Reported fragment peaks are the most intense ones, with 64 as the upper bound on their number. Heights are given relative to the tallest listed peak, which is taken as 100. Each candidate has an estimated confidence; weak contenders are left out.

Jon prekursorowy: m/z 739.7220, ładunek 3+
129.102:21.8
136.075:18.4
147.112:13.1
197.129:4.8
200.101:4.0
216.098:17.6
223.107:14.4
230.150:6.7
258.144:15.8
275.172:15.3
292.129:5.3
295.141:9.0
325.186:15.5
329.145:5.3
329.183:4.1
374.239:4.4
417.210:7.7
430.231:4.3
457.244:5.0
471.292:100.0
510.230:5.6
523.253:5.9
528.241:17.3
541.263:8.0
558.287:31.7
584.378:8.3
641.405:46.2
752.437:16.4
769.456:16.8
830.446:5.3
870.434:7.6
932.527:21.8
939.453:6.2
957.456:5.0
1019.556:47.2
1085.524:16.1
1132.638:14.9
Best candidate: TKEAQPSQSQISYQGLPVQK (confidence 99%)
Modifications: none | Molecular formula: C96H157N27O33 | Calculated mass: 2216.1437 Da | Precursor error: +0.2 ppm | Explained intensity: 93% | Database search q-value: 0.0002 | Neutral mass: 2216.144 Da
Labelled peaks:
mz,ion
471.292,y4
1019.556,y9
641.405,y6
558.287,b5
129.102,y1-H2O
932.527,y8
136.075,Y immonium
216.098,internal SQ
528.241,internal PSQSQ
769.456,y7
752.437,y7-NH3
1085.524,b10
258.144,y2-NH3
325.186,internal PVQ
275.172,y2
1132.638,y10
147.112,y1
584.378,y5
541.263,b5-NH3
870.434,b8
230.150,b2
939.453,b9-H2O
830.446,y15++
329.145,internal EAQ
292.129,internal YQ
457.244,internal KEAQ
957.456,b9
197.129,internal PV
374.239,y3
430.231,b4
329.183,internal KEA
200.101,internal AQ

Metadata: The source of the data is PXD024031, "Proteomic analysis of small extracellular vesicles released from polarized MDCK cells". Species of origin: Canis lupus familiaris. Serum-free media cleared by stepwise centrifugation and 0.22 µm filtration; sEVs pelleted by ultracentrifugation (P100); TCA precipitation; DTT/iodoacetic acid; trypsin; SCX and C18 tip cleanup; EASY-nLC 1200 with Q Exactive Plus, data-dependent MS/MS. Experimental condition: strain: MDCK; material: small extracellular vesicles (100,000 g pellet) from conditioned medium; medium: culture medium without fetal bovine serum. The sample was digested using trypsin.